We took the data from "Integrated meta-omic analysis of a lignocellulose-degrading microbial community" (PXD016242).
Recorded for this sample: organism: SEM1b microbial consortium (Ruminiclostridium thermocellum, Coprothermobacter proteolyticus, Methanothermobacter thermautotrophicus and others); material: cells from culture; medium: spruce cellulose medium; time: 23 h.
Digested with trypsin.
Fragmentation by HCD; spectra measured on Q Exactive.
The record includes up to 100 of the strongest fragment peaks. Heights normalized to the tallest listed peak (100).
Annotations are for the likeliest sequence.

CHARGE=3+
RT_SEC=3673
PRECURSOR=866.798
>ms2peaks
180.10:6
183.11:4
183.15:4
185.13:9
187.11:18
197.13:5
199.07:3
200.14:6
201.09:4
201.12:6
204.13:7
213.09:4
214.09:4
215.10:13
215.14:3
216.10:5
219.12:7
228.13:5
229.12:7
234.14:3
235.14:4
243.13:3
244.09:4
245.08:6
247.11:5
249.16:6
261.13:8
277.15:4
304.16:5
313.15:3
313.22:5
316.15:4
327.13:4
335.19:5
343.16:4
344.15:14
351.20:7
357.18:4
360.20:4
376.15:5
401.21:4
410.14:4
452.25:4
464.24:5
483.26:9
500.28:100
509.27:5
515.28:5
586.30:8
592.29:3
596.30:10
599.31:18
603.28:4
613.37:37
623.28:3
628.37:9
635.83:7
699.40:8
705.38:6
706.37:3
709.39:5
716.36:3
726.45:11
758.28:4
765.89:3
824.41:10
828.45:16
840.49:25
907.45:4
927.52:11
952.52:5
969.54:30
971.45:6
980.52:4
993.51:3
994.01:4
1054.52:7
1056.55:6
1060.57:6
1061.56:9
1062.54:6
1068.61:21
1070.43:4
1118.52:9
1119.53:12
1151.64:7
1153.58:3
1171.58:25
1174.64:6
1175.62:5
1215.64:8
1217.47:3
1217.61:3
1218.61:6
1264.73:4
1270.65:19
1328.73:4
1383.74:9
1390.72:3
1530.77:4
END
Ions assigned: {"500.28": "y4", "613.37": "y5", "969.54": "y8", "1171.58": "b11", "840.49": "y7", "1068.61": "y9", "1270.65": "b12", "187.11": "internal-DV-CO", "599.31": "y10-H2O++", "828.45": "b8", "344.15": "internal-VED", "215.10": "internal-DV", "927.52": "b9", "726.45": "y6", "185.13": "internal-AI", "628.37": "b6", "1383.74": "b13", "483.26": "y4-NH3", "586.30": "b11++", "1215.64": "y10", "699.40": "b7", "261.13": "internal-LM[+15.9949]", "1151.64": "y10-CH4SO", "229.12": "internal-DI", "219.12": "internal-M[+15.9949]V-CO", "635.83": "b12++", "201.12": "internal-IS", "245.08": "internal-ED", "200.14": "b2", "1056.55": "b10", "515.28": "b5", "304.16": "y2", "376.15": "internal-M[+15.9949]VE", "197.13": "internal-PV", "247.11": "internal-M[+15.9949]V", "228.13": "internal-NI", "313.22": "b3", "216.10": "internal-EN-CO", "952.52": "y8-NH3", "1264.73": "y11-CH4SO", "1530.77": "b14", "316.15": "internal-ISD", "994.01": "b18++ 13C", "343.16": "internal-VEN", "357.18": "internal-ENI", "244.09": "internal-EN", "201.09": "internal-AE", "360.20": "internal-VLM[+15.9949]", "1328.73": "y11", "183.11": "b2-NH3", "1153.58": "b11-H2O", "765.89": "b14++", "993.51": "b18++"}
Best match: KAISDIAEVEDVLM[+15.9949]VENIIPVER
Confidence: near certain
Alternative assignments: none found
Intensity explained: 71% | Bond coverage: 18 of 22 | Protein match: Homoserine dehydrogenase (Cthe_0290, A3DC50) | Protein positions: 406-428 | Order taken from the database: K1-A2, S4-D5, P20-V21, E22-R23